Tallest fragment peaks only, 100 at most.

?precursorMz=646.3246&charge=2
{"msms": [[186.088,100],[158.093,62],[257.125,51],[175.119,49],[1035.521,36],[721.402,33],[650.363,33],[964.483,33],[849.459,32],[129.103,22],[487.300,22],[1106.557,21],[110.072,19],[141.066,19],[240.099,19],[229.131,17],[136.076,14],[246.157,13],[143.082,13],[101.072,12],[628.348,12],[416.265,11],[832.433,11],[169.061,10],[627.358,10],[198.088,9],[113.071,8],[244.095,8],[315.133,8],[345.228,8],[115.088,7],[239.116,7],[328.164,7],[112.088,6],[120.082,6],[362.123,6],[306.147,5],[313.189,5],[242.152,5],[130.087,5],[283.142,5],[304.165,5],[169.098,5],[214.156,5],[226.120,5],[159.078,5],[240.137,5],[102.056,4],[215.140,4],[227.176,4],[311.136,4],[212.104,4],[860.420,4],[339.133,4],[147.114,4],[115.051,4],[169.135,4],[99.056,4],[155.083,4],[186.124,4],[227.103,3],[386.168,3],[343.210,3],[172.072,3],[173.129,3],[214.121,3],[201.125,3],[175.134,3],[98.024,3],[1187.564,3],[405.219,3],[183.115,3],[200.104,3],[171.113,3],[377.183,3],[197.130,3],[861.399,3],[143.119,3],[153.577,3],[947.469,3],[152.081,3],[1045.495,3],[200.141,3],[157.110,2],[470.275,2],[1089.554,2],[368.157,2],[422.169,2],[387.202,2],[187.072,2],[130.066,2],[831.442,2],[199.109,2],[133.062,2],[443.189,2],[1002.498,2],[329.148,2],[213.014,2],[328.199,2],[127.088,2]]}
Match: NAAADQAYAAVAR - 99%
Chemical formula: C54H86N18O19
Monoisotopic mass: 1290.6317 Da
Error: +2.3 ppm
Intensity explained: 72%
Cleavages seen: 11 of 12
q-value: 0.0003
From protein: Lipoprotein LPP20-like domain-containing protein (NITMOv2_3175, A0A0K2GFE9)
Residues: 59-71
Species: Nitrospira moscoviensis
Neutral mass: 1290.635 Da
Order not shown by the fragments: N1-A2
Peak assignments:
ion	m/z
Imm-Q	101.072
Imm-R-NH3	112.088
internal AA-CO	115.088
Imm-Y	136.076
internal AA	143.082
internal AV-CO	143.119
y1-H2O	157.110
a2	158.093
internal AD-CO	159.078
b2-NH3	169.061
internal AV	171.113
y1	175.119
b2	186.088
internal AD	187.072
internal QA	200.104
internal AAA	214.121
a3	229.131
b3-H2O	239.116
b3-NH3	240.099
internal AAV	242.152
internal DQ	244.095
y2	246.157
b3	257.125
internal AYA	306.147
b4-NH3	311.136
internal AAVA	313.189
internal ADQ	315.133
b4	328.164
y3-NH3	328.199
internal AAAD	329.148
y3	345.228
internal AYAA	377.183
internal AADQ	386.168
y4	416.265
b5	443.189
y5-NH3	470.275
y5	487.300
y6	650.363
y7	721.402
y8-NH3	832.433
y8	849.459
y9	964.483
y10	1035.521
y11	1106.557

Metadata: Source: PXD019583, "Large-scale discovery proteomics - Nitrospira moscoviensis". Source organism: Nitrospira moscoviensis. Experimental condition: strain: M-1; genome: NZ_CP011801.1; material: cells; medium: NOB mineral salts medium with nitrite; setting: membrane bioreactor, steady state; extract: membrane protein fraction (DDM solubilised). The digesting enzyme was trypsin. Measurements were performed with Q Exactive as the instrument.